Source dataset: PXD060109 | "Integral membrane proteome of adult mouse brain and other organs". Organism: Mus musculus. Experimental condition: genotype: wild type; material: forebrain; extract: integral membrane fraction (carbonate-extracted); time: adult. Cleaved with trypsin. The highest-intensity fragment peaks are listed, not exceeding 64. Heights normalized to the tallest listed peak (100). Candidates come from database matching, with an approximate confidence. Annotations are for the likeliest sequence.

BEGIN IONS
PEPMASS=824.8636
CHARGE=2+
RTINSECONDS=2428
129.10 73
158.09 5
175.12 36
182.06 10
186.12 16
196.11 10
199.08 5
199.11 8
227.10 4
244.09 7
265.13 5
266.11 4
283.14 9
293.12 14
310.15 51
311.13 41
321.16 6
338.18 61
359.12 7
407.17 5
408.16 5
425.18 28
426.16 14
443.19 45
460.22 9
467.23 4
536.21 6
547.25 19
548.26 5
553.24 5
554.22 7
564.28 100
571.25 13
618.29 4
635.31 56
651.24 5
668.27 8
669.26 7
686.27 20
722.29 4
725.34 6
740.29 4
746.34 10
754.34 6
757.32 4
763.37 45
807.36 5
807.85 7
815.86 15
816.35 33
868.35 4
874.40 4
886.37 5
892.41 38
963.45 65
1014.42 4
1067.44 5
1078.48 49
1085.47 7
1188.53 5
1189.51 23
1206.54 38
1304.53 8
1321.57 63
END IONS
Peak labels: 175.12 is y1 | 338.18 is y2 | 467.23 is y3 | 564.28 is y4 | 635.31 is y5 | 763.37 is y6 | 892.41 is y7 | 963.45 is y8 | 1078.48 is y9 | 1206.54 is y10 | 1321.57 is y11 | 725.34 is y12²⁺ | 443.19 is b4 | 571.25 is b5 | 686.27 is b6 | 886.37 is b8 | 1014.42 is b9 | 158.09 is y1-NH3 | 321.16 is y2-NH3 | 547.25 is y4-NH3 | 618.29 is y5-NH3 | 746.34 is y6-NH3 | 874.40 is y7-H2O | 1188.53 is y10-H2O | 1189.51 is y10-NH3 | 1304.53 is y11-NH3 | 182.06 is b2-H2O | 310.15 is b3-H2O | 311.13 is b3-NH3 | 425.18 is b4-H2O | 426.16 is b4-NH3 | 553.24 is b5-H2O | 554.22 is b5-NH3 | 668.27 is b6-H2O | 740.29 is b7-NH3 | 868.35 is b8-H2O | 1067.44 is b10-H2O | 815.86 is p-H2O²⁺ | 816.35 is p-NH3²⁺ | 186.12 is internal GK | 199.11 is internal PE-CO | 227.10 is internal PE | 244.09 is internal DQ | 359.12 is internal DQD
Putative peptide: [Formyl]-NGKDQDAEQAPEYR (confidence 90%)
Elemental formula: C67H101N21O28
Calculated monoisotopic mass: 1647.7125 Da
Precursor error: +0.1 ppm
Explained intensity: 84%
Bond coverage: 12 of 13
Observed mass: 1647.713 Da